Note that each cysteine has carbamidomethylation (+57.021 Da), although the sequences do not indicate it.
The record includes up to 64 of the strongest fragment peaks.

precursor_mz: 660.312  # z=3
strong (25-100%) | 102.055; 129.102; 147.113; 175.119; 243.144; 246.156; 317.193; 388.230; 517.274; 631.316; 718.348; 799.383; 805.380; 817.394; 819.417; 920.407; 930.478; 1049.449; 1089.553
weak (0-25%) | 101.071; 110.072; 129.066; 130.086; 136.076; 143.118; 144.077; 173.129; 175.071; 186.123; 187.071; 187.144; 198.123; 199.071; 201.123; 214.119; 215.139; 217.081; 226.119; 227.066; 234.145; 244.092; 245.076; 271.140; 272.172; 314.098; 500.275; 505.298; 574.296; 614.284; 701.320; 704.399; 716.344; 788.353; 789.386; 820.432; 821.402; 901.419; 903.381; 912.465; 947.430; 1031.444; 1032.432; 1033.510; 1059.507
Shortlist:
* KIEESETIEDSSNQ(deam)AAAR | confident
Modifications: deamidation on Q14
Chemical formula: C79H131N23O36
Calculated monoisotopic mass: 1977.9127 Da
Bond coverage: 13 of 17
Source protein: Oxidation resistance protein 1 (OXR1, Q8N573)
Location: 633-650
Measured neutral mass: 1977.914 Da
Order not fixed by the main ion series: K1-E4, S5-E6
Marked peaks: 102.06 [immonium E], 175.07 [internal SS], 175.12 [y1+], 187.14 [internal TI-CO], 199.07 [internal ES-H2O], 214.12 [internal AAA], 215.14 [internal TI], 217.08 [internal ES], 227.07 [internal ED-H2O], 244.09 [internal NQ(deam)], 245.08 [internal ED], 246.16 [y2+], 317.19 [y3+], 388.23 [y4+], 500.28 [b4+], 517.27 [y5+], 614.28 [y6-NH3+], 631.32 [y6+], 701.32 [y7-NH3+], 716.34 [b6+], 718.35 [y7+], 788.35 [y8-NH3+], 799.38 [b7-H2O+], 805.38 [y8+], 817.39 [b7+], 903.38 [y9-NH3+], 912.47 [b8-H2O+], 920.41 [y9+], 930.48 [b8+], 1031.44 [y10-H2O+], 1032.43 [y10-NH3+], 1049.45 [y10+]

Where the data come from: The sample is from Homo sapiens. Digest: trypsin. Note that fragmentation was by HCD.